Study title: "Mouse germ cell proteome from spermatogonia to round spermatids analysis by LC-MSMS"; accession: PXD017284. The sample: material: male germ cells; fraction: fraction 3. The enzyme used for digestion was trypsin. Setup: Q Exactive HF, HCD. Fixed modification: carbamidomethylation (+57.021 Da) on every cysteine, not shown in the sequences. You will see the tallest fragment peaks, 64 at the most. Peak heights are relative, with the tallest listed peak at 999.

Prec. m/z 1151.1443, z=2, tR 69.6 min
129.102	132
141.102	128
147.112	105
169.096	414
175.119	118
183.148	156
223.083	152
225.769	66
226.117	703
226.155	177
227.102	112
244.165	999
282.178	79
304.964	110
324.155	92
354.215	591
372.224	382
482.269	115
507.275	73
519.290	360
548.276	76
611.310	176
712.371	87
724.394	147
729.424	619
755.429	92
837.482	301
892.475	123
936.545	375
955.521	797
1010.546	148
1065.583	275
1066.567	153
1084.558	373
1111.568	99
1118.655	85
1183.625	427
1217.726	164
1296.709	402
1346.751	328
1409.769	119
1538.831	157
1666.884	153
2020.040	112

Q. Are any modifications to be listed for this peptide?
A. No, nothing to report.

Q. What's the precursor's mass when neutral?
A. Using (m/z − 1.00728) × 2, the mass is 2300.274 Da.

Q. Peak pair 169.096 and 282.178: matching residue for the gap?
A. Here the gap is 113.082, a match for leucine or isoleucine (L/I) with its residue mass of 113.084.

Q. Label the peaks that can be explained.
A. 147.112 -> y1 +K | 244.165 -> y2 +P | 372.224 -> y4 +GA | 519.290 -> y5 +F | 729.424 -> y7 +PL | 955.521 -> y9 +PE | 1084.558 -> y10 +E | 1183.625 -> y11 +V | 1296.709 -> y12 +L | 1409.769 -> y13 +I | 1538.831 -> y14 +E | 1666.884 -> y15 +Q | 1010.546 -> y18++ +PQK | 169.096 -> b2 +AP | 282.178 -> b3 +I | 892.475 -> b8 | 1118.655 -> b10 +IL | 1217.726 -> b11 +V | 1346.751 -> b12 +E | 129.102 -> y1-H2O | 226.155 -> y2-H2O | 1066.567 -> y10-H2O | 141.102 -> a2 | 226.117 -> internal-PQ | 227.102 -> internal-EP | 324.155 -> internal-PEP | 482.269 -> internal-PQKQ | 611.310 -> internal-PQKQE | 724.394 -> internal-PQKQEI

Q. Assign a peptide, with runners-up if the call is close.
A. APIPQKQEILVEPEPLFGAPK
Confidence: confident
Also possible: none in contention

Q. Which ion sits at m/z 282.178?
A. Assignment for m/z 282.178: b3, i.e. the first 3 residues (API), charge 1+.

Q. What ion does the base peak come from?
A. The peak at m/z 244.165 is y2: the last 2 residues (PK), charge 1+.

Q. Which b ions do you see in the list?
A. b2, b3, b8, b10, b11 and b12.

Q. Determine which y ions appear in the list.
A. y1, y2, y4, y5, y7, y9, y10, y11, y12, y13, y14, y15 and y18.